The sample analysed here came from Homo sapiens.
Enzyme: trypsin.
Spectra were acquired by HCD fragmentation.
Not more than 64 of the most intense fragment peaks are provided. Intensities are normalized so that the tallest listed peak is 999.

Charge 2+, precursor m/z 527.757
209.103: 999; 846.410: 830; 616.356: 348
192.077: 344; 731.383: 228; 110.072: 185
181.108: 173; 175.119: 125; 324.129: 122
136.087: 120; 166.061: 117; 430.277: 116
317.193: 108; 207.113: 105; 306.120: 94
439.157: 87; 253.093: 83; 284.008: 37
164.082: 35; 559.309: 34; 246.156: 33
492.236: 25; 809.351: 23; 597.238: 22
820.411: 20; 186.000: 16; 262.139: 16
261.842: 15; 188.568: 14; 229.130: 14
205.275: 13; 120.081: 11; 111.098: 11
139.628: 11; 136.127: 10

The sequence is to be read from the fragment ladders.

Since the precursor at m/z 527.757 has charge 2+, its neutral mass is 1053.499 Da.

y series, C-terminal residue first, counted from water plus a proton (19.018):
y1 175.119: +156.101 = R
y2 246.156: +71.037 = A
y3 317.193: +71.037 = A
y4 430.277: +113.084 = L/I
y5 616.356: +186.079 = W
y6 731.383: +115.027 = a mass that would fit D
y7 846.410: +115.027 = D
Step from the last y ion to MH+: 208.10 = possibly A + H (order not shown)

b ladder, read from the N-terminal end, beginning with a proton (1.007):
b2 209.103: +208.096 = possibly A + H (order not shown)
b3 324.129: +115.026 = D
b4 439.157: +115.028 = a mass that would fit D
b 809.351: +370.194 = a gap of unknown composition
Interval from the last b ion to the full peptide (MH+ less H2O): 227.15 = possibly A + R, or K + V, or L/I + N, or Q + V (order not shown)

Partial sequence: [208.096 Da]D[115.028 Da]WLAAR. Read L as L or I.

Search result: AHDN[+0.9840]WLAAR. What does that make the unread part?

208.096 Da is AH, whose residues add up to 208.096.
115.028 Da is N[+0.9840], whose residues add up to 115.027.
The peptide's calculated mass is 1053.499 Da.

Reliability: 99%
Labelled peaks: immonium H at 110.072; y1 at 175.119; a2 at 181.108; b2 at 209.103; y2-NH3 at 229.130; y2 at 246.156; internal-HD at 253.093; b3-H2O at 306.120; y3 at 317.193; b3 at 324.129; y4 at 430.277; b4 at 439.157; y8^2 at 492.236; y5 at 616.356; y6 at 731.383; b7 at 809.351; y7 at 846.410